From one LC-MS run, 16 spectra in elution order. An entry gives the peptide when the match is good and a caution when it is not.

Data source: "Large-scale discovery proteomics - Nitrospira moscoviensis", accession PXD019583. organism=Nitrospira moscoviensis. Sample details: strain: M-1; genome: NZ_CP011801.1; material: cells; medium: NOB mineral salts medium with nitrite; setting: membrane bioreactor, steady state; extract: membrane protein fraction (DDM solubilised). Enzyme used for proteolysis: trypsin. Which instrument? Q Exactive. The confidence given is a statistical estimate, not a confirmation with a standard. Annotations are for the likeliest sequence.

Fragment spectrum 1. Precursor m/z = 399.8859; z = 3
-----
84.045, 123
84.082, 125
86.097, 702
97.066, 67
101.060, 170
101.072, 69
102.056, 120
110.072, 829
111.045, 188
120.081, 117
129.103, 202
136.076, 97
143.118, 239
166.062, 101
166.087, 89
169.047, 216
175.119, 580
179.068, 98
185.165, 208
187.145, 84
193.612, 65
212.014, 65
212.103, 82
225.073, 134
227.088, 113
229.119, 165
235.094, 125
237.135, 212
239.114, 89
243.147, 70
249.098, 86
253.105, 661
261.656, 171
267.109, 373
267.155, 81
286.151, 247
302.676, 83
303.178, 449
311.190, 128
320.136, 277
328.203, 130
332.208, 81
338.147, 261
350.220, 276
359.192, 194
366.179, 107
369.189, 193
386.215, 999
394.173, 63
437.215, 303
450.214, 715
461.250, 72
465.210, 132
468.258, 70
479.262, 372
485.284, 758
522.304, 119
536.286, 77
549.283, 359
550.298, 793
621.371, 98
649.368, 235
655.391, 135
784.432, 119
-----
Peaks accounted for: 175.119 -> y1, 303.178 -> y2, 212.103 -> b4^2+, 536.286 -> b5, 286.151 -> y2-17, 143.118 -> a2, 350.220 -> int HLV, 366.179 -> int DHL, 437.215 -> int ADHL, 84.045 -> Imm-Q-17, 86.097 -> Imm-L/I, 101.072 -> Imm-Q, 110.072 -> Imm-H
Shortlist: {"VADHLVM(+15.99)IQR": "40%"}

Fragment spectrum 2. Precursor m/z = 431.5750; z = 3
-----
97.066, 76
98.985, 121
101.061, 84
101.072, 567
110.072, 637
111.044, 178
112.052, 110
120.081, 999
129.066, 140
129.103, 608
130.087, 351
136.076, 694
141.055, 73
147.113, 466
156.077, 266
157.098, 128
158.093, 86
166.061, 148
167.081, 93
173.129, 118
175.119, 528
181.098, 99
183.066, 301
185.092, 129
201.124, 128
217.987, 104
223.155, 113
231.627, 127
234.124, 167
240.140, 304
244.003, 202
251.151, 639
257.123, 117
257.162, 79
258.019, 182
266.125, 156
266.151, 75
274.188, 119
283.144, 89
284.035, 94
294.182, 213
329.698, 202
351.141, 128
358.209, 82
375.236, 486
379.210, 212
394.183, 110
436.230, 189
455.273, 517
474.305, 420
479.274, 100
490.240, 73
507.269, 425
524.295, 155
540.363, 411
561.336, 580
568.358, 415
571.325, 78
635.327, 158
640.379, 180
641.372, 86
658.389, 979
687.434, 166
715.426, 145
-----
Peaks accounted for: no ion series assigned
Shortlist: no confident match

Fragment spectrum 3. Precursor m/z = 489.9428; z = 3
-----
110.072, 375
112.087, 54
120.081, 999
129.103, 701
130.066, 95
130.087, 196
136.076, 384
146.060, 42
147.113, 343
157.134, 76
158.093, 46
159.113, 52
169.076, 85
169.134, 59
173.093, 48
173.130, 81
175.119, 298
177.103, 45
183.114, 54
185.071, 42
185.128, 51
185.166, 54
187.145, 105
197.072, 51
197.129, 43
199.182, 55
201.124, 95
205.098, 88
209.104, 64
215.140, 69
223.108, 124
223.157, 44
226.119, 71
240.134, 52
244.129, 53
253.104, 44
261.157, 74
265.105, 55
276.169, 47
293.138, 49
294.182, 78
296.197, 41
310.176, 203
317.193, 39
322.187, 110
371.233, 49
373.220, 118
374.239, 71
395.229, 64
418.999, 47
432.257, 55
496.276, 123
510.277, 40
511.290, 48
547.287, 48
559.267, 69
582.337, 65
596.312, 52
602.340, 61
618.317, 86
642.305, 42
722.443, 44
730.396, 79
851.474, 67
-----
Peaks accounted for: 147.113 -> y1, 261.157 -> y2, 374.239 -> y3, 582.337 -> y5, 559.267 -> b5, 129.103 -> y1-18, 130.087 -> y1-17, 244.129 -> y2-17, 596.312 -> b6-64, 642.305 -> b6-18, 110.072 -> Imm-H, 112.087 -> Imm-R-17
Shortlist: {"RM(+15.99)SPATLLAHLNK": "95%"}
Mass error: +2.6 ppm
Protein: Argininosuccinate synthase (argG, A0A0K2G8A9)
Order not shown by the fragments: R1-A5, T6-L8, A9-H10

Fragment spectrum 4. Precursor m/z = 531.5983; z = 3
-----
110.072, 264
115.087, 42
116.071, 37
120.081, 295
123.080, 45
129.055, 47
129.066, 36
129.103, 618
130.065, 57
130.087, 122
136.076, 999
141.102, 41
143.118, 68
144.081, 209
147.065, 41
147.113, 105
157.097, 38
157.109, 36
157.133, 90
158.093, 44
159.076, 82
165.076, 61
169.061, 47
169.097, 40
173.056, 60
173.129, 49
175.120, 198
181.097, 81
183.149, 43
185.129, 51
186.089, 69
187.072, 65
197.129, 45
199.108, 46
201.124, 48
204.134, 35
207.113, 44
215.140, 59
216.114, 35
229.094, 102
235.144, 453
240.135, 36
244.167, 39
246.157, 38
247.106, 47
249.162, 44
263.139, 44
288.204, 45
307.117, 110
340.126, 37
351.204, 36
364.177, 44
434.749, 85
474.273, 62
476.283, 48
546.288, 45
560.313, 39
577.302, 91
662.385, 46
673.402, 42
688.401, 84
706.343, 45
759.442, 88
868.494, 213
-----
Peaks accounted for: no ion series assigned
Shortlist: unassigned

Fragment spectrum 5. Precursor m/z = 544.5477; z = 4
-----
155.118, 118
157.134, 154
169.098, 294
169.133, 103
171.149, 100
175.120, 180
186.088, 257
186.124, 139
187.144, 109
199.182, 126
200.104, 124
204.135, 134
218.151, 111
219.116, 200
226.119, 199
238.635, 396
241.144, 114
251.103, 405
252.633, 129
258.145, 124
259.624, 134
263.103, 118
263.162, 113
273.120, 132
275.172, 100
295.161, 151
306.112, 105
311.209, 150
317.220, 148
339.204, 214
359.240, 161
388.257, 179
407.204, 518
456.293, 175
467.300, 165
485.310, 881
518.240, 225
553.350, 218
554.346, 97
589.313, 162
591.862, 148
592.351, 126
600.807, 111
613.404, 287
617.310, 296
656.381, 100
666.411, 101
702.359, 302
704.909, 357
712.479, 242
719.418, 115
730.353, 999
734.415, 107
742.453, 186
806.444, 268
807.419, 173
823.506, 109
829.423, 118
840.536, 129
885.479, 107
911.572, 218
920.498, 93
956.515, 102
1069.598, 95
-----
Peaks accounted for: no ion series assigned
Shortlist: unidentified

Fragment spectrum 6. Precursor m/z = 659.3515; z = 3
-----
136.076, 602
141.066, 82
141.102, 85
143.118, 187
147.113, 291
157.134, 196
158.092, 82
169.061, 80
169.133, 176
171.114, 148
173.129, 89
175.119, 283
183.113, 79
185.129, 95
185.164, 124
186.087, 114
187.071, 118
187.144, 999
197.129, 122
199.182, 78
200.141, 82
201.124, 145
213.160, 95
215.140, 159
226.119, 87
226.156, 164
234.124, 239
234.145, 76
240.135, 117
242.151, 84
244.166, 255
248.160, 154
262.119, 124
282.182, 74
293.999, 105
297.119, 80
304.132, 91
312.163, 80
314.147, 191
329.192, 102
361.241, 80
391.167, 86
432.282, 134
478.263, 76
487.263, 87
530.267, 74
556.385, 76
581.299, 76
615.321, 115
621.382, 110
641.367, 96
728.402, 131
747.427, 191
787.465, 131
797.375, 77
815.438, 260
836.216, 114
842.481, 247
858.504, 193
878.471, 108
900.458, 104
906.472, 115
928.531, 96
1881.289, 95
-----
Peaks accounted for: no ion series assigned
Shortlist: no confident match

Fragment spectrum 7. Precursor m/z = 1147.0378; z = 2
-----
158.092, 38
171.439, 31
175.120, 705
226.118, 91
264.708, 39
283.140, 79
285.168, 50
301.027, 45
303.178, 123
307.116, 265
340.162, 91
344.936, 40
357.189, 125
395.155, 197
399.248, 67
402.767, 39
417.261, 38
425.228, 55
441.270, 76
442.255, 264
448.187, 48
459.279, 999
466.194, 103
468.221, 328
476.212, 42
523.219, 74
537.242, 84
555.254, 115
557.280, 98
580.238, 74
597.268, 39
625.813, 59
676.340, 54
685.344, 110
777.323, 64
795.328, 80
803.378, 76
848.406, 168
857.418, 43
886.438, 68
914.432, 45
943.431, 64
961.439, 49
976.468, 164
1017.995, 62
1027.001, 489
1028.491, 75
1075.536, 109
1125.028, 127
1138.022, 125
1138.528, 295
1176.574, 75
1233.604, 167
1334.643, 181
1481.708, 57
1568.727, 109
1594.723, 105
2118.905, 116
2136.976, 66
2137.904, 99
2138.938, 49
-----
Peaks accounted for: no ion series assigned
Shortlist: no confident match

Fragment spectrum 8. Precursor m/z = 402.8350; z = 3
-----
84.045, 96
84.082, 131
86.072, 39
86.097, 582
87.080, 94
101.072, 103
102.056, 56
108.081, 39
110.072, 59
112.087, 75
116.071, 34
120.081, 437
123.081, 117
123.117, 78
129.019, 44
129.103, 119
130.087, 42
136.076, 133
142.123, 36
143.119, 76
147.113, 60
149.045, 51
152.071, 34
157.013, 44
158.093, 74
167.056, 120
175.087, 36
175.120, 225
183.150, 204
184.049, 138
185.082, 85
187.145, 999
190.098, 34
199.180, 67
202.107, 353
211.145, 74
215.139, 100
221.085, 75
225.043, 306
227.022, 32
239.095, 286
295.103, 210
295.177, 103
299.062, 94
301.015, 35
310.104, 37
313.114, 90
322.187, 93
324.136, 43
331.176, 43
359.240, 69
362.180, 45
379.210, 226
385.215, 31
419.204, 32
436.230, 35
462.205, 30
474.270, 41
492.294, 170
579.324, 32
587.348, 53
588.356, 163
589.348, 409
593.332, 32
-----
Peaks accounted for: no ion series assigned
Shortlist: no confident match

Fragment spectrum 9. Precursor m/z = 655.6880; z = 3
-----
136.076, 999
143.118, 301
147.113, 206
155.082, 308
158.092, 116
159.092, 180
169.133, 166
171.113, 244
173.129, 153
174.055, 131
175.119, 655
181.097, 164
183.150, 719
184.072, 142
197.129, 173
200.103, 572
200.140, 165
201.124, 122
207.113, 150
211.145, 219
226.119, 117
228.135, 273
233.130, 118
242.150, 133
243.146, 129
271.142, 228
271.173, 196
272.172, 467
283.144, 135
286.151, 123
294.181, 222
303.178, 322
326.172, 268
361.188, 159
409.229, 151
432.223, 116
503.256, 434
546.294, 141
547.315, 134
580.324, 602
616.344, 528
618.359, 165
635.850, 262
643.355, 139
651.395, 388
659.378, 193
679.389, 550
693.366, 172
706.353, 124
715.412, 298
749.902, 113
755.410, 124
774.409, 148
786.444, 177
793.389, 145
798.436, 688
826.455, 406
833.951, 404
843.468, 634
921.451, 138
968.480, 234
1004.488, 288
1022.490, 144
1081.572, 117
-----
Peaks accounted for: 175.119 -> y1, 635.850 -> y11^2+, 693.366 -> y12^2+, 749.902 -> y13^2+, 798.436 -> y14^2+, 833.951 -> y15^2+, 200.103 -> b3, 158.092 -> y1-17
Shortlist: {"AGAVAPLDVVEAGQEVQRR": "90%"}
Mass error: -0.9 ppm
Protein: Putative Outer membrane efflux protein (NITMOv2_4293, A0A0K2GI97)
Order not shown by the fragments: A1-A3, V9-R18

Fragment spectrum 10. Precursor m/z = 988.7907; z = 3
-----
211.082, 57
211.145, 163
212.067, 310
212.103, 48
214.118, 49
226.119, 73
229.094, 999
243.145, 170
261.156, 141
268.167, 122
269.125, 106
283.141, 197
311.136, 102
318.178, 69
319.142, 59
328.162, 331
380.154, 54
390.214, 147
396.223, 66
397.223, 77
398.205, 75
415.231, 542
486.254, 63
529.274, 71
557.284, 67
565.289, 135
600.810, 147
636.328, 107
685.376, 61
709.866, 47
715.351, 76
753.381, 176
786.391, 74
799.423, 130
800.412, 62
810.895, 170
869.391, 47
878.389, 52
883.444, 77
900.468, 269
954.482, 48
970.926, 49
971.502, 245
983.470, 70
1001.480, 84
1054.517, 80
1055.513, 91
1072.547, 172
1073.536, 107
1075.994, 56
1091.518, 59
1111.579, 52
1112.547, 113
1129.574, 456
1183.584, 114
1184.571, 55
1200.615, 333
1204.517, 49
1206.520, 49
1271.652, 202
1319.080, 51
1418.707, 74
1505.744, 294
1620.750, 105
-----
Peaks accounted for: no ion series assigned
Shortlist: no reliable match

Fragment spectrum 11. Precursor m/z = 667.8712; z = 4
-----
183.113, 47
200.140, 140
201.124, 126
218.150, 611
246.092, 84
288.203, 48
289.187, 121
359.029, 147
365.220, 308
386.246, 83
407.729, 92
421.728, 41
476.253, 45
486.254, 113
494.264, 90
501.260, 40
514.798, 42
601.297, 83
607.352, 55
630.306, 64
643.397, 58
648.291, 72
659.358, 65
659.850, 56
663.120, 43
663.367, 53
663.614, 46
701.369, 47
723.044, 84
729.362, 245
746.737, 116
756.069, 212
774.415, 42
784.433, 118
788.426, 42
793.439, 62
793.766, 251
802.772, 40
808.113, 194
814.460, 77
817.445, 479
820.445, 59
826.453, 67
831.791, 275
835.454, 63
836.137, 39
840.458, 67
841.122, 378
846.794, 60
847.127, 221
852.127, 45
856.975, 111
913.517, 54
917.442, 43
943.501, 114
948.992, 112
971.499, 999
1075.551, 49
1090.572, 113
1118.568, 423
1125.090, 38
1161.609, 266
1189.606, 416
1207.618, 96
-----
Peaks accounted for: no ion series assigned
Shortlist: no reliable match

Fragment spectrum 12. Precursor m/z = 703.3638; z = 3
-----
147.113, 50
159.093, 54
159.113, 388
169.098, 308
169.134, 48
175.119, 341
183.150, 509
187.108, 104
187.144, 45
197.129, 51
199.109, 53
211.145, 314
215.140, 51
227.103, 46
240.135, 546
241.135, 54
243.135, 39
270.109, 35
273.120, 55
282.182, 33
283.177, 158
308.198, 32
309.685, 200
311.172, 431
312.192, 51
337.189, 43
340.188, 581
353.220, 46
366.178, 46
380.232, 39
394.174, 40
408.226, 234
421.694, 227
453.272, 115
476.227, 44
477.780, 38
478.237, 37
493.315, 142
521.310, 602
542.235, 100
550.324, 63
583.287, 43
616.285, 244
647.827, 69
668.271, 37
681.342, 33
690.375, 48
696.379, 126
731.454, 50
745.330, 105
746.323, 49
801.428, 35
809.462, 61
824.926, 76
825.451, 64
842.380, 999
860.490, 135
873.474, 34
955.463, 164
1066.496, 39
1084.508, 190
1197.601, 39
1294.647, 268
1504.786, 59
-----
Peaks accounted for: no ion series assigned
Shortlist: no reliable match

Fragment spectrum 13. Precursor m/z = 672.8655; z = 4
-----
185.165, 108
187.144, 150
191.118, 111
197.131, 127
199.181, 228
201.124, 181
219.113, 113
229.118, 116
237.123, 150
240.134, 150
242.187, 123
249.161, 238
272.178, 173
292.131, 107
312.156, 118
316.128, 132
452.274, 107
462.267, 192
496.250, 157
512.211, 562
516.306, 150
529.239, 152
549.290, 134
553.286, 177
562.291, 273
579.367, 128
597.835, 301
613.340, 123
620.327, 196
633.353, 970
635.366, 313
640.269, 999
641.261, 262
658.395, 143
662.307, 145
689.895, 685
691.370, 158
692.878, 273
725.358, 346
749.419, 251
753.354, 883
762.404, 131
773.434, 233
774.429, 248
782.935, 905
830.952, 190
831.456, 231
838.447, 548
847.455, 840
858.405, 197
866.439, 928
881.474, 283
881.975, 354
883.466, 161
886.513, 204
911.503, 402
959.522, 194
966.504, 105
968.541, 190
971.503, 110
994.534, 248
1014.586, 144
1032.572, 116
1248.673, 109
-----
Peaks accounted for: no ion series assigned
Shortlist: unidentified

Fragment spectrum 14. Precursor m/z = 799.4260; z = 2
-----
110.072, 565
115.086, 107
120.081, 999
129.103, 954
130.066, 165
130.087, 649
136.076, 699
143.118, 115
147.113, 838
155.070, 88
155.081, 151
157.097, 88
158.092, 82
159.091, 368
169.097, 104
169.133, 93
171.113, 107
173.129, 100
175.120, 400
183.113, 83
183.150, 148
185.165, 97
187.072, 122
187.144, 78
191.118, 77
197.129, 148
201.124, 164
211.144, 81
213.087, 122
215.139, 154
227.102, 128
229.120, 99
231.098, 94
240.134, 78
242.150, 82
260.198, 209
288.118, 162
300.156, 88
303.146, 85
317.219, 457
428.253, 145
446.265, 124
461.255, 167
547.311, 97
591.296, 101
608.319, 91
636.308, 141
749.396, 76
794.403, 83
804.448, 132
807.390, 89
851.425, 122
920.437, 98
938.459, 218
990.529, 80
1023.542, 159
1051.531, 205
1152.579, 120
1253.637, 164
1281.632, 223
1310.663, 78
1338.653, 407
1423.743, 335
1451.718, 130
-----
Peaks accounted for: no ion series assigned
Shortlist: no confident match

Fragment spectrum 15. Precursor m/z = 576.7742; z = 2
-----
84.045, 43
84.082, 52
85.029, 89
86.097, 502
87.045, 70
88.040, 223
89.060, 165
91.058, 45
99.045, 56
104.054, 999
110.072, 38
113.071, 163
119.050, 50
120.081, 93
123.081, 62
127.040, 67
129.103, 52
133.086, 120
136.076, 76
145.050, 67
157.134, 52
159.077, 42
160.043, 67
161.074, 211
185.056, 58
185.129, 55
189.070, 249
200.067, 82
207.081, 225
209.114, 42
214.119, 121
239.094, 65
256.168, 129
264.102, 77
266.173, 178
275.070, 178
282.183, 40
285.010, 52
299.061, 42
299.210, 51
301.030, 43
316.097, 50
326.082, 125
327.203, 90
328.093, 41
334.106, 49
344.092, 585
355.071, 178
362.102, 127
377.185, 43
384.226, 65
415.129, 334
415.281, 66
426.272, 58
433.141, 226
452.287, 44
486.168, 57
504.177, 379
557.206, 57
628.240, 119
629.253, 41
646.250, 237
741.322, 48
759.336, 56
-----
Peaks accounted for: no ion series assigned
Shortlist: no peptide assigned

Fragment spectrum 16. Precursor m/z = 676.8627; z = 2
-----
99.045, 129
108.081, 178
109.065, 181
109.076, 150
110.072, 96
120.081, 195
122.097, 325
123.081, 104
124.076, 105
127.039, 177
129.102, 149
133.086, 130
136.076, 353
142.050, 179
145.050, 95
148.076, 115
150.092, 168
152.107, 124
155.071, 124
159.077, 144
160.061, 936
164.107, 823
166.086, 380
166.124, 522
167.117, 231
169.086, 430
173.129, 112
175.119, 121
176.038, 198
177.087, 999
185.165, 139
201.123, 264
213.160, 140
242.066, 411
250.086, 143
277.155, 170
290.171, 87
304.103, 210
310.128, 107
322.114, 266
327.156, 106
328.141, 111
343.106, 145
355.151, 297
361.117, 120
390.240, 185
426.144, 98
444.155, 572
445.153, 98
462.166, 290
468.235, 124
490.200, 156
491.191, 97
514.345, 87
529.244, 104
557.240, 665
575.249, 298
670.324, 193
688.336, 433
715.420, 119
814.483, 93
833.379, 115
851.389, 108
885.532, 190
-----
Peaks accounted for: no ion series assigned
Shortlist: not identified